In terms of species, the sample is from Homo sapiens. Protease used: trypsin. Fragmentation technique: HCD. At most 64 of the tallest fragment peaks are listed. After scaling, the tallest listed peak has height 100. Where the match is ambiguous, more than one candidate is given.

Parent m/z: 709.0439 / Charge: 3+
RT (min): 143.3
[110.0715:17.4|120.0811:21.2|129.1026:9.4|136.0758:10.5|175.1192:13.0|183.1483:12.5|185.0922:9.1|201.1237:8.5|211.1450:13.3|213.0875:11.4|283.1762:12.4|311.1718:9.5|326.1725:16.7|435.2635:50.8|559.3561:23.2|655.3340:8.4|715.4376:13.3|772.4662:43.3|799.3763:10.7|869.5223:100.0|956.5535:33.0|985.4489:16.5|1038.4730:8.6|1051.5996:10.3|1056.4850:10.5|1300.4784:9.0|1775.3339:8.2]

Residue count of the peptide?
Residues: 22.

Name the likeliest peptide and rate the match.
DPLDTLGSEGALSPGGVASLLR
Confidence: 0.98

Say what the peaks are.
175.1192 y(1) | 559.3561 y(5) | 772.4662 y(8) | 869.5223 y(9) | 435.2635 y(9)++ | 956.5535 y(10) | 213.0875 b(2) | 326.1725 b(3) | 655.3340 b(6) | 799.3763 b(8) | 985.4489 b(10) | 1056.4850 b(11) | 1038.4730 b(11)-H2O | 185.0922 a(2) | 183.1483 int. PL-CO | 201.1237 int. LS | 211.1450 int. PL | 311.1718 int. PGGV

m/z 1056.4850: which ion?
m/z 1056.4850 is labelled b(11), which refers to the first 11 residues (DPLDTLGSEGA), charge 1+.

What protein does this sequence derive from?
Complement C4-A (C4A, P0C0L4), residues 984 to 1005; number of other genes with the same peptide: 1.

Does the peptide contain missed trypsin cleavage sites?
Missed cleavages: none.

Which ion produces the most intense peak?
The identity of the m/z 869.5223 peak is y(9): the last 9 residues (PGGVASLLR), charge 1+.